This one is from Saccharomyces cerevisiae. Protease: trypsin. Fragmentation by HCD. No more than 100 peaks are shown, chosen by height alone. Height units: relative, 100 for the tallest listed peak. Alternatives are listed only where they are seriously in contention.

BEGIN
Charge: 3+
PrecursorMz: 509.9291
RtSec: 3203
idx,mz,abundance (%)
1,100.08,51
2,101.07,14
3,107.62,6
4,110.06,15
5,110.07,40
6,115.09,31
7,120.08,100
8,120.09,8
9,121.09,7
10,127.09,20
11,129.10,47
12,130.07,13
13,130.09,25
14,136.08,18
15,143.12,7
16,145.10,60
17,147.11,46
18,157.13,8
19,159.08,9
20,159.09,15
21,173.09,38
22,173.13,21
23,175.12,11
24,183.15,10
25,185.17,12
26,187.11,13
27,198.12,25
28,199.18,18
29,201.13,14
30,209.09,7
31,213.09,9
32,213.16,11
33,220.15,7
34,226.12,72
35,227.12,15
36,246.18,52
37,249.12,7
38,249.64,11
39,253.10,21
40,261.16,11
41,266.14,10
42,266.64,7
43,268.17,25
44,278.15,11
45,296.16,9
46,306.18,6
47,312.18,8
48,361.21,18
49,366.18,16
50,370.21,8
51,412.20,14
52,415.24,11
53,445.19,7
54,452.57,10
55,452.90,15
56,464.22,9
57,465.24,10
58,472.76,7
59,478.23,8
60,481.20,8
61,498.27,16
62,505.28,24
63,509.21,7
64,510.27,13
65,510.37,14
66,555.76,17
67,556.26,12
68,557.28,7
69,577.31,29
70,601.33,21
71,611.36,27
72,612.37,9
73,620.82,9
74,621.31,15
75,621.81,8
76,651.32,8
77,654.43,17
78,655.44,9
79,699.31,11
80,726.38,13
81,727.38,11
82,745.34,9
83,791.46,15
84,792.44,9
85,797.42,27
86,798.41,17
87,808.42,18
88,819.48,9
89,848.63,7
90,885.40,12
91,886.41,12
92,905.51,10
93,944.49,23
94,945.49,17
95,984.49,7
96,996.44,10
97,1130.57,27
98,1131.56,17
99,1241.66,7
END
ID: ATPQWFADLHDVK [very high]
PTMs: none | Monoisotopic mass: 1526.7518 Da | Mass error: +9.0 ppm | Bond coverage: 10 of 12 | Source protein: Isoleucine--tRNA ligase, mitochondrial (ISM1, P48526) | Species: Saccharomyces cerevisiae | Neutral mass: 1526.765 Da | Stretches of unproven order: A1-T2, P3-Q4
Fragment ions: 120.08: F immonium; 145.10: a2; 246.18: y2; 129.10: y1-H2O; 147.11: y1; 110.07: H immonium; 173.09: b2; 797.42: y7; 1130.57: y9; 611.36: y5; 130.09: y1-NH3; 944.49: y8; 361.21: y3; 945.49: y8 13C; 498.27: y4; 366.18: internal DLH; 452.90: y11 3+ 13C; 159.09: W immonium; 621.31: y10-NH3 2+; 101.07: Q immonium; 412.20: internal PQW; 726.38: y6; 727.38: y6 13C; 249.64: y4 2+; 452.57: y11 3+; 620.82: y10-H2O 2+; 481.20: internal DLHD; 621.81: y10-NH3 2+ 13C; 557.28: y9-NH3 2+; 121.09: F immonium 13C; 306.18: y5 2+